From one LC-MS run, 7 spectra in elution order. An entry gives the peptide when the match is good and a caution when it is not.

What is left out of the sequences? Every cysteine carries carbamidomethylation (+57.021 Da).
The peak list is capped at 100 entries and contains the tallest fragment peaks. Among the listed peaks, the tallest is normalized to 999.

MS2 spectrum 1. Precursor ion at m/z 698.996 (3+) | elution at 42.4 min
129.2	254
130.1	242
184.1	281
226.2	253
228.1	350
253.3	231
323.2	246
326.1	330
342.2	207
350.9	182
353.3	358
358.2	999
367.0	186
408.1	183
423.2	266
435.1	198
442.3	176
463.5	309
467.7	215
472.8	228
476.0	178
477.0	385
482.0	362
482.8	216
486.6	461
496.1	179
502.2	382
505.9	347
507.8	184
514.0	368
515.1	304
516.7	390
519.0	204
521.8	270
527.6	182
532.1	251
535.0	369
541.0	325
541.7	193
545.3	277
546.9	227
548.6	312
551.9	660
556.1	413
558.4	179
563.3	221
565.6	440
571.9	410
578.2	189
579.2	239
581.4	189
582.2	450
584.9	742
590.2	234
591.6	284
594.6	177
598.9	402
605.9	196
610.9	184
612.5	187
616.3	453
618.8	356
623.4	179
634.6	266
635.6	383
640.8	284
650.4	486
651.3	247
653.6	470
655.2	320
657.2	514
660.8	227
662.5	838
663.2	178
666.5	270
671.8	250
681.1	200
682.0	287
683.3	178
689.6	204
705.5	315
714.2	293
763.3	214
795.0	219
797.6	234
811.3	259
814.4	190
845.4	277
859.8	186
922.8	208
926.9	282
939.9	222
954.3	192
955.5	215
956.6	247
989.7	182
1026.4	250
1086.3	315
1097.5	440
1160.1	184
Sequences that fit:
1) LNNNNVNTNANTHSNDPNK	0.99
Modifications: none
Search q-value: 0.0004
Taxon: Saccharomyces cerevisiae
Order not fixed by the main ion series: L1-N2, T8-N9, N11-T12, H13-D16, P17-K19
Marked peaks:
y3	358.2
y12 2+	657.2
y10	1097.5
y9 2+	514.0
b2	228.1
y13 2+	714.2
y7	811.3
y1-H2O	129.2
y9	1026.4
y14 2+	763.3
b3	342.2

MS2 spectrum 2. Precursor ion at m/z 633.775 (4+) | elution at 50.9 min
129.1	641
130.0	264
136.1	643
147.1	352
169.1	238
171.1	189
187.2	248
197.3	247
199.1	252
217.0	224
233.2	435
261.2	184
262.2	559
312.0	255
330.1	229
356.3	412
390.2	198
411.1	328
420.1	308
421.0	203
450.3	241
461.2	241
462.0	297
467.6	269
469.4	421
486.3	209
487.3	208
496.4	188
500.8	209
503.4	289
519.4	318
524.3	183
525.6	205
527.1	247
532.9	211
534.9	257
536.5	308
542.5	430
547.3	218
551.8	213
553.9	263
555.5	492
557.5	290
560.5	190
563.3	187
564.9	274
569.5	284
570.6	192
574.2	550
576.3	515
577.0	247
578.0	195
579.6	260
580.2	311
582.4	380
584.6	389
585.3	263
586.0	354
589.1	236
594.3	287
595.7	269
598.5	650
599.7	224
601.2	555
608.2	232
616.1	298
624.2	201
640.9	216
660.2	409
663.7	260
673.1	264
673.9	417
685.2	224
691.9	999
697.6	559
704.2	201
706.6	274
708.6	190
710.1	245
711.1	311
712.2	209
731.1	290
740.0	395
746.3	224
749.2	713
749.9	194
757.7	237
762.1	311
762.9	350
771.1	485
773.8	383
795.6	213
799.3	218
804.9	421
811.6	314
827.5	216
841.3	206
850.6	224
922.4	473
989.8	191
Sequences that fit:
1) KT(ph)LSDS(ph)DEDDDDVVKKPSHNK	0.50
2) KTLS(ph)DS(ph)DEDDDDVVKKPSHNK	0.30
3) KT(ph)LS(ph)DSDEDDDDVVKKPSHNK	0.15
The fragments leave the site open.
Taxon: Saccharomyces cerevisiae
Marked peaks (first sequence):
y13 2+ or b12 2+	749.2
y1-H2O	129.1
y10 2+ or b9 2+	576.3
y5	582.4
y1	147.1
b9-H3PO4 2+ or b5-H3PO4	527.1
y2	261.2

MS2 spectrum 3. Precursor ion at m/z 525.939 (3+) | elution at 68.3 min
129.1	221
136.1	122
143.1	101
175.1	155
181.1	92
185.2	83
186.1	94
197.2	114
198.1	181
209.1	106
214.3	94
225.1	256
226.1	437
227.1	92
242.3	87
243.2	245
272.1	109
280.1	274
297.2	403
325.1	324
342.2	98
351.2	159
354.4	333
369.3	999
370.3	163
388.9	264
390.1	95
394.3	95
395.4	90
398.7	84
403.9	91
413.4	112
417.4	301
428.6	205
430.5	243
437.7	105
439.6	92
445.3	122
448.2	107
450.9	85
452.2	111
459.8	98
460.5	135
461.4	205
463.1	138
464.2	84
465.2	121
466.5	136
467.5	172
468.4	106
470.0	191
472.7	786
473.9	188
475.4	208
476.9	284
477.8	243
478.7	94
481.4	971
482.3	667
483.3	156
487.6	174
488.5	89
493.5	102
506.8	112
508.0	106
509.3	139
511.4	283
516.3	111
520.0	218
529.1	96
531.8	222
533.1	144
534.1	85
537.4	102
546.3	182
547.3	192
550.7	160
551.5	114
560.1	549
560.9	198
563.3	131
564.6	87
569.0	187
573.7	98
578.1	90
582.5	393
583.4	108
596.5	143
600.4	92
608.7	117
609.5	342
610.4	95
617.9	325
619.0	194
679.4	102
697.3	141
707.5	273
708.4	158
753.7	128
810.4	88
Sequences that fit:
1) QNVATSTS(ph)PKLPPR	0.80
2) QNVATS(ph)TSPKLPPR	0.10
3) QNVATST(ph)SPKLPPR	0.05
The fragments leave the site open.
Taxon: Saccharomyces cerevisiae
Marked peaks (first sequence):
y3	369.3
b2-NH3	226.1
y10 2+	582.5
y6 2+	354.4
y11 2+	617.9
y6	707.5
b2	243.2
y9 2+	531.8
y3 13C	370.3
y6 13C	708.4
y1	175.1
b4	413.4
y2	272.1
y7 2+	437.7
parent-H3PO4 3+	493.5
b3	342.2

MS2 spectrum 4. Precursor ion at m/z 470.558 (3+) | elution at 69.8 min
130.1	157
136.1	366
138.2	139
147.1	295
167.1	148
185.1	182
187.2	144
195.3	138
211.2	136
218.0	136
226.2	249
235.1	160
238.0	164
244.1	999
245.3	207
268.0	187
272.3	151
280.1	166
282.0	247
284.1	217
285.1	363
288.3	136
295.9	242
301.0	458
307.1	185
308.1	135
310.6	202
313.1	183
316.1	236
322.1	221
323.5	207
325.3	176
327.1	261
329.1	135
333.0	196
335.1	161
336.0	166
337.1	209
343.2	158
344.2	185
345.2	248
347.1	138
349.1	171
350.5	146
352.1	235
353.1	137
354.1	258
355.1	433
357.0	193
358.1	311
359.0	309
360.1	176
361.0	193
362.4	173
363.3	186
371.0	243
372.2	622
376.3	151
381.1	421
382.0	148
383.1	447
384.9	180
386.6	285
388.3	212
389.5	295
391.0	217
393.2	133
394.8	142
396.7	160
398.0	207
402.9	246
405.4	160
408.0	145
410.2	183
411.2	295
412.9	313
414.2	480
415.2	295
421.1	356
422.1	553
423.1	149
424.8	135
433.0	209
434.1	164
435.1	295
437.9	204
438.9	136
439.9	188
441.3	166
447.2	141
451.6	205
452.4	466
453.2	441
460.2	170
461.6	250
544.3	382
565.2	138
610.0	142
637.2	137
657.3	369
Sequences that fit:
1) S(ph)NTSPSVLYHPK	0.80
2) SNTS(ph)PSVLYHPK	0.10
3) SNT(ph)SPSVLYHPK	0.10
The fragments leave the site open.
Taxon: Saccharomyces cerevisiae
Marked peaks (first sequence):
y2	244.1
b4-H3PO4	372.2
y7 2+	422.1
b3	383.1
a3	355.1
y3	381.1
y4	544.3
y5	657.3
immonium Y	136.1
b3-H3PO4	285.1
y1	147.1
y2-H2O	226.2
b2	282.0
y3 13C	382.0

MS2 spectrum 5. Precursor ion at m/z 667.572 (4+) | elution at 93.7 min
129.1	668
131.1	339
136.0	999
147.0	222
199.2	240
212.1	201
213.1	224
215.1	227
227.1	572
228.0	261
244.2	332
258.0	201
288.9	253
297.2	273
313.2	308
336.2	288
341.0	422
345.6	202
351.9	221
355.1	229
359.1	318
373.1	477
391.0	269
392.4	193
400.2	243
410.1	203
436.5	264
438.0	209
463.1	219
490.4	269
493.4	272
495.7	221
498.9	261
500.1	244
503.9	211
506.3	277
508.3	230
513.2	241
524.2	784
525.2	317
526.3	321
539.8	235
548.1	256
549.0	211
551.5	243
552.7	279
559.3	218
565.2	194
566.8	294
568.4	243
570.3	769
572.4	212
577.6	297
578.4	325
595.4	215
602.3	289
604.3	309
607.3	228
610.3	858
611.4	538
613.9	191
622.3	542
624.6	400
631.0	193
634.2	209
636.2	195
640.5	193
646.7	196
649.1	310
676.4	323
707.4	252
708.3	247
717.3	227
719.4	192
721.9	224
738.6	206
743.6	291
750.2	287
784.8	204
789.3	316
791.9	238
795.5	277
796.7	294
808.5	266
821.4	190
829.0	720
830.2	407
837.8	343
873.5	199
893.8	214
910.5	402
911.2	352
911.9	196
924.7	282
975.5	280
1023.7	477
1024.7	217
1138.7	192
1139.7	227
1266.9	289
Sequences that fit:
1) S(ph)AATPNPEYGDAFQDVEGKPLRPK	0.50
2) SAAT(ph)PNPEYGDAFQDVEGKPLRPK	0.45
The fragments leave the site open.
Taxon: Saccharomyces cerevisiae
Marked peaks (first sequence):
immonium Y	136.0
y5	610.3
b6-H3PO4	524.2
y15 2+	829.0
y1-H2O	129.1
b6	622.3
y9	1023.7
y16 2+	910.5
y2	244.2
b6-H3PO4 13C	525.2
b4-H3PO4	313.2
y11	1266.9
y8	924.7
y7	795.5
y12 2+	707.4
y3	400.2
b5	508.3
y1	147.0
y9 13C	1024.7
y6	738.6
b3-H3PO4	212.1
b7	719.4
y10	1138.7

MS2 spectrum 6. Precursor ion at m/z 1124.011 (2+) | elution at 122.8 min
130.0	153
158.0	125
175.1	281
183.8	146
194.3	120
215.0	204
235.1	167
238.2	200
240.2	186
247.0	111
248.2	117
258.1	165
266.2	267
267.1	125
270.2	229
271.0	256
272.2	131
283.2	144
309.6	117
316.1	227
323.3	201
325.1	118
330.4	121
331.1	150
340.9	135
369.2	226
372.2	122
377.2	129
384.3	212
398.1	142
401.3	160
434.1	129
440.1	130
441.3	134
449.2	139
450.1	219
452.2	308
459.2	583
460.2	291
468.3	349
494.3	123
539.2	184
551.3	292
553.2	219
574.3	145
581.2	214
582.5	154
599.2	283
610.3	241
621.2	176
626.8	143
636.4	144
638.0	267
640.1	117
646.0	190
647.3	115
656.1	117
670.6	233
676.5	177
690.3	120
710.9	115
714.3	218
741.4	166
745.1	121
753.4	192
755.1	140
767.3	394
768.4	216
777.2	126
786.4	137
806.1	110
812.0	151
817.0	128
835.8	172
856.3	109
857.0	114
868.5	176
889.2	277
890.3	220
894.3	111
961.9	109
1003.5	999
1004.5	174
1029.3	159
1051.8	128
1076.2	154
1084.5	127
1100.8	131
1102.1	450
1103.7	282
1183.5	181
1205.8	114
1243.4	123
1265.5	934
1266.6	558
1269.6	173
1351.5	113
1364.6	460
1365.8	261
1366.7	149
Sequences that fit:
1) SDLTS(ph)LGEVYVNSNNDQGVR	0.55
2) SDLT(ph)SLGEVYVNSNNDQGVR	0.35
3) S(ph)DLTSLGEVYVNSNNDQGVR	0.05
The fragments leave the site open.
Taxon: Saccharomyces cerevisiae
Marked peaks (first sequence):
y9	1003.5
y11	1265.5
y4	459.2
y11 13C	1266.6
y12	1364.6
b6-H3PO4	599.2
y1	175.1
y8	889.2
y12 13C	1365.8
b3	316.1
y9 13C	1004.5
y3	331.1
y5	574.3
y1-NH3	158.0

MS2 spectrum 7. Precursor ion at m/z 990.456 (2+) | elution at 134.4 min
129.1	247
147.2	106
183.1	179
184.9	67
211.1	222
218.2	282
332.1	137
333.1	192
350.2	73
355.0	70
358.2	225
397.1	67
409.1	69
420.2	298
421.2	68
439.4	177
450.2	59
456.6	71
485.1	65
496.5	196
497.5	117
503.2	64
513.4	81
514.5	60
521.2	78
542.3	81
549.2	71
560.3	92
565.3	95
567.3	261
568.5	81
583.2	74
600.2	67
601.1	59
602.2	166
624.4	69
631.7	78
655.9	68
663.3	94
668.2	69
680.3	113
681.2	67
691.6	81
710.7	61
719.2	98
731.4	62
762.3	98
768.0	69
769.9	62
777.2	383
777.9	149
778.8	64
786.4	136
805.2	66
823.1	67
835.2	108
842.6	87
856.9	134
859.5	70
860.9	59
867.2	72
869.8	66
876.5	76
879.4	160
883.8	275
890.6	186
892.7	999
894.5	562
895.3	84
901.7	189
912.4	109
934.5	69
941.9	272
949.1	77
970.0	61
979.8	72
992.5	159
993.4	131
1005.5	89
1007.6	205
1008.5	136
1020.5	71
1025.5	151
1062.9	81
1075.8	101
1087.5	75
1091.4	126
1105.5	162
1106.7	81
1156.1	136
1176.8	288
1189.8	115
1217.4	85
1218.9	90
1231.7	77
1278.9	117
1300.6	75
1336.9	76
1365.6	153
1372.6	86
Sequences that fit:
1) VNSRGS(ph)LT(ph)DIPIFSDAK	0.50
2) VNS(ph)RGS(ph)LTDIPIFSDAK	0.40
3) VNS(ph)RGSLT(ph)DIPIFSDAK	0.10
The fragments leave the site open.
Taxon: Saccharomyces cerevisiae
Marked peaks (first sequence):
y7 or b7-NH3	777.2
y4	420.2
y2	218.2
y15 2+	883.8
y5	567.3
y1-H2O	129.1
y3	333.1
b10-H3PO4	1105.5
b9-H3PO4	992.5
y6	680.3
y1	147.2
y13 2+	762.3
b6-H2O	663.3
y9	1005.5
b11	1300.6
b6-H3PO4	583.2
y5-H2O	549.2
y4 13C	421.2
y9 2+	503.2

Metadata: Taxon: Saccharomyces cerevisiae. Proteolysis was carried out with trypsin. Source instrument: Orbitrap Fusion Lumos. Fragment tolerance: 0.5 m/z.